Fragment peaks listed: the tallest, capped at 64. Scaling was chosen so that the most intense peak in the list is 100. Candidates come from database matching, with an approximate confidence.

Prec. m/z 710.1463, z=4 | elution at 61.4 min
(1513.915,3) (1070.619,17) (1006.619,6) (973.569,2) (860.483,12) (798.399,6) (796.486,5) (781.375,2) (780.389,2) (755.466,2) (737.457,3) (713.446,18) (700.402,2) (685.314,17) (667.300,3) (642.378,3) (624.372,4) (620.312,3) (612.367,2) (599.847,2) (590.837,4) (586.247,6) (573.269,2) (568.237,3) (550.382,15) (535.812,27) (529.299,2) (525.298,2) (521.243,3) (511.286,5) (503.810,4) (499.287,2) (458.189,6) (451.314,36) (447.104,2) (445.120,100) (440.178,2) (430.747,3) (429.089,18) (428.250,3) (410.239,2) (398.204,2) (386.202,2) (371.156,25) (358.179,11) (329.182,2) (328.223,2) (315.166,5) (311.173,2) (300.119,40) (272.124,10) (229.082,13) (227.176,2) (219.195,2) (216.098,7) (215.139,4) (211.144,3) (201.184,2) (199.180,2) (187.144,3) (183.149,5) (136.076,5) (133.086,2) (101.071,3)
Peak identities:
imm(Q): 101.071
imm(Y): 136.076
internal PL-CO: 183.149
internal LT-CO: 187.144
internal LL-CO: 199.180
internal PL: 211.144
internal LT: 215.139
internal SQ: 216.098
internal LL: 227.176
b2: 229.082
a3: 272.124
b3: 300.119
internal LSQ-H2O: 311.173
internal SQV: 315.166
internal LTI: 328.223
internal LSQ: 329.182
internal PLM(ox): 358.179
b4: 371.156
internal ASQV: 386.202
internal SQVL: 428.250
y4(2+): 430.747
b5-H2O: 440.178
y1: 451.314
b5: 458.189
y6-CH4SO(2+): 503.810
internal PLM(ox)Y: 521.243
y6(2+): 535.812
y2: 550.382
b6-H2O: 568.237
b6: 586.247
y7(2+): 599.847
internal PLM(ox)YV: 620.312
b7-H2O: 667.300
b7: 685.314
y3: 713.446
b8-H2O: 780.389
b8-NH3: 781.375
y4-CH4SO: 796.486
b8: 798.399
y4: 860.483
y5: 973.569
y6-CH4SO: 1006.619
y6: 1070.619
Assignment: (ac)-ADAASQVLLGSGLTILSQPLM(ox)YVK(itraq8)
Probability correct: 0.99
Chemical formula: C120[13C]7H213N30[15N]O39S
Calculated mass: 2836.5563 Da
Precursor mass error: -0.1 ppm
Share of listed intensity explained: 68%
Measured neutral mass: 2836.556 Da
Order not shown by the fragments: A1-D2, L9-S17

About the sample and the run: Taxon: Rattus rattus. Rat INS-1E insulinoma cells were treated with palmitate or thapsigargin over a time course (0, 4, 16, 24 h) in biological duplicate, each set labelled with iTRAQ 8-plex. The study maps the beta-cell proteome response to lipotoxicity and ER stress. Conditions of this sample: material: INS-1E insulinoma cells; strain: INS-1E. The digesting enzyme was trypsin. MS/MS on LTQ Orbitrap Velos, fragmentation by HCD.